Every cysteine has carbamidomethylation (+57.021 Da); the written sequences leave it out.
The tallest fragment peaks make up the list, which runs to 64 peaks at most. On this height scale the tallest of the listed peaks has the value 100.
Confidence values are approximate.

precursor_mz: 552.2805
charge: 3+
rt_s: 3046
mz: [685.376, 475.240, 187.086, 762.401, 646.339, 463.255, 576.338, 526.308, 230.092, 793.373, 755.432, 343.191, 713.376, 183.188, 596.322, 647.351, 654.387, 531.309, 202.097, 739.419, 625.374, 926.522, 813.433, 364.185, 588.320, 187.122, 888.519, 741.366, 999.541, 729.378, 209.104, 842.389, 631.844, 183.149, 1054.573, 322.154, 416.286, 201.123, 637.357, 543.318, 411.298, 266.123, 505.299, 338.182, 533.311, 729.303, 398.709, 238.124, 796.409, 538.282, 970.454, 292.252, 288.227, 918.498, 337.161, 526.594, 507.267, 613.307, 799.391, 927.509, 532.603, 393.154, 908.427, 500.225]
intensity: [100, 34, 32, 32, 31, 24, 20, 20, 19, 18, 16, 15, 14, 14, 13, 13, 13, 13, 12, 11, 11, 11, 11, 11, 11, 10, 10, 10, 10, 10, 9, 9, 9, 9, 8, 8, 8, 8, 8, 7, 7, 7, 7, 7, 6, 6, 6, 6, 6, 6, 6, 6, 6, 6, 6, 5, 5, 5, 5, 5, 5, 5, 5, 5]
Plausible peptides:
  (+43.01)-WYAHQLQPIHYR (99%)
Modified residues: carbamylation on the N-terminus | Elemental formula: C78H107N23O18 | Bond coverage: 10 of 11 | Protein: MAP kinase-activating death domain protein (MADD, Q8WXG6) | Stretches of unproven order: Y11-R12
Peak identities: [(202.097, "a1"), (230.092, "b1"), (238.124, "y3^2+"), (337.161, "internal-AHQ"), (338.182, "y2"), (343.191, "y5^2+"), (393.154, "b2"), (398.709, "y6-17^2+"), (475.240, "y3"), (500.225, "internal-YAHQ"), (507.267, "internal-HQLQ"), (588.320, "y4"), (596.322, "y9^2+"), (631.844, "y10^2+"), (685.376, "y5"), (713.376, "y11^2+"), (729.303, "b5"), (796.409, "y6-17"), (813.433, "y6"), (842.389, "b6"), (926.522, "y7"), (970.454, "b7"), (1054.573, "y8")]

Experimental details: Species sampled: Homo sapiens. Protein cleavage by trypsin. The data were collected using HCD fragmentation.